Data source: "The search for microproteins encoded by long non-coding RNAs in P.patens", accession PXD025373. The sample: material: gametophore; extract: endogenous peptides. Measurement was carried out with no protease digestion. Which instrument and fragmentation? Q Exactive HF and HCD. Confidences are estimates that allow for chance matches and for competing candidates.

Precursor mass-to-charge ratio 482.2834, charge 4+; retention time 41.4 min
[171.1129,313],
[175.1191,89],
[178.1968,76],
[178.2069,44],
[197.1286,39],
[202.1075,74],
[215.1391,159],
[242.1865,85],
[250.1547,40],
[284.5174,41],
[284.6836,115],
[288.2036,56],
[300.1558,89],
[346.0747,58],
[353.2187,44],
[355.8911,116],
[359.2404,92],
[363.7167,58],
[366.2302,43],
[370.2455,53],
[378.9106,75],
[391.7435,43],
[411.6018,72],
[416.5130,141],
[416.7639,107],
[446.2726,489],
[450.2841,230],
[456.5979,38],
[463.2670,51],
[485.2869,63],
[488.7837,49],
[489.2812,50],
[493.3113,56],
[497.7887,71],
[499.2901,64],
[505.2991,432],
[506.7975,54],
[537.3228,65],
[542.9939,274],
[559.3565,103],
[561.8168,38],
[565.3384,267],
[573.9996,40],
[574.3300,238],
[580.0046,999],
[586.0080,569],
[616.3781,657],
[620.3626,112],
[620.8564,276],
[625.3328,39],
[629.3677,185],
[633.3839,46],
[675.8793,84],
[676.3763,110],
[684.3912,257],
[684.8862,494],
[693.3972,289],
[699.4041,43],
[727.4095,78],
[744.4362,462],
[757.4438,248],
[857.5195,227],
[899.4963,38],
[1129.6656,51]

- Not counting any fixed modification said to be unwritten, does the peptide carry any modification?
  The answer is no.

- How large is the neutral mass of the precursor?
  With 1.00728 as the proton mass, (m/z − 1.00728) × 4 = 1925.104 Da.

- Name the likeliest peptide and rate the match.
  GIELKQQGSKLQGLSALR, 99%

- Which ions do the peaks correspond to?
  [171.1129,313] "b2",
[175.1191,89] "y1",
[178.1968,76] "none",
[178.2069,44] "none",
[197.1286,39] "none",
[202.1075,74] "none",
[215.1391,159] "none",
[242.1865,85] "int. LK",
[250.1547,40] "none",
[284.5174,41] "none",
[284.6836,115] "none",
[288.2036,56] "y2",
[300.1558,89] "b3",
[346.0747,58] "none",
[353.2187,44] "none",
[355.8911,116] "none",
[359.2404,92] "y3",
[363.7167,58] "y7-H2O(2+)",
[366.2302,43] "none",
[370.2455,53] "int. LKQ",
[378.9106,75] "none",
[391.7435,43] "none",
[411.6018,72] "none",
[416.5130,141] "none",
[416.7639,107] "none",
[446.2726,489] "y4",
[450.2841,230] "none",
[456.5979,38] "b13(3+)",
[463.2670,51] "none",
[485.2869,63] "none",
[488.7837,49] "none",
[489.2812,50] "none",
[493.3113,56] "y9(2+)",
[497.7887,71] "none",
[499.2901,64] "int. ELKQ",
[505.2991,432] "y14(3+)",
[506.7975,54] "none",
[537.3228,65] "none",
[542.9939,274] "y15(3+)",
[559.3565,103] "y5",
[561.8168,38] "none",
[565.3384,267] "y11(2+)",
[573.9996,40] "none",
[574.3300,238] "none",
[580.0046,999] "none",
[586.0080,569] "y16(3+)",
[616.3781,657] "y6",
[620.3626,112] "y12-H2O(2+)",
[620.8564,276] "y12-NH3(2+)",
[625.3328,39] "none",
[629.3677,185] "y12(2+)",
[633.3839,46] "none",
[675.8793,84] "b13-NH3(2+)",
[676.3763,110] "b13-NH3(2+) M+1",
[684.3912,257] "b13(2+)",
[684.8862,494] "y13-NH3(2+)",
[693.3972,289] "y13(2+)",
[699.4041,43] "none",
[727.4095,78] "y7-NH3",
[744.4362,462] "y7",
[757.4438,248] "y14(2+)",
[857.5195,227] "y8",
[899.4963,38] "none",
[1129.6656,51] "y11"

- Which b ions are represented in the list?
  b2, b3 and b13.

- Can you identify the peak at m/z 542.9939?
  m/z 542.9939 = y15(3+); the last 15 residues (LKQQGSKLQGLSALR), charge 3+.

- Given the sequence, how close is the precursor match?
  The error is -0.7 ppm, given a calculated m/z of 482.2837.